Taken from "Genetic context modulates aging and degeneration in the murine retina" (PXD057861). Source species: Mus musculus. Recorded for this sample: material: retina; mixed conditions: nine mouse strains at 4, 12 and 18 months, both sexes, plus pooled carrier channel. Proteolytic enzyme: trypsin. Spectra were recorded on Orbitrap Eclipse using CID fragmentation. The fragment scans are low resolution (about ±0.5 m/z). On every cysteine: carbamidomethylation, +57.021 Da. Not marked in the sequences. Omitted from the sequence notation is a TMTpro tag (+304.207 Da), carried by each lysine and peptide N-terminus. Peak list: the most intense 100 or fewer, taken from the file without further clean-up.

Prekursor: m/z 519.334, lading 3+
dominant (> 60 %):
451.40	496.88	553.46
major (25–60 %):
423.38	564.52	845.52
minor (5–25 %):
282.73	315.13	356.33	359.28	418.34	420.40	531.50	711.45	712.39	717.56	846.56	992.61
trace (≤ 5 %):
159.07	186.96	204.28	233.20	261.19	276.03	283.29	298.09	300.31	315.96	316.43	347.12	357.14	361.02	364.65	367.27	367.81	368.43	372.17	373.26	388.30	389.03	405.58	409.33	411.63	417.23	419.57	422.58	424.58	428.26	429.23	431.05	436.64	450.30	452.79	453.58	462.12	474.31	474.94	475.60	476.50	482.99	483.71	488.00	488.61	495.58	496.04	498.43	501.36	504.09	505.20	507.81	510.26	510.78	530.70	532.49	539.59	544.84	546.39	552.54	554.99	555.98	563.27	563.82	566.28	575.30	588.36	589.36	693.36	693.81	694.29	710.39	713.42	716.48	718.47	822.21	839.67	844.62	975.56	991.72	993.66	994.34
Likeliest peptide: IIWQFIK
Certainty: 98%
Other candidates: -
Modified residues: only the fixed ones; Elemental formula: C65[13C]14H124N12[15N]4O15; Bonds covered: 6 of 6
Interpreted peaks:
y1 451.40
y2 564.52
y2++ 282.73
y3 711.45
y3++ 356.33
y4++ 420.40
b1 418.34
b2 531.50
b3 717.56
b3++ 359.28
b4 845.52
b4++ 423.38
b5 992.61
b5++ 496.88
b6++ 553.46
b2 M+1 532.49
y3 M+1 712.39
b3 M+1 718.47
b4 M+1 846.56
b5 M+1 993.66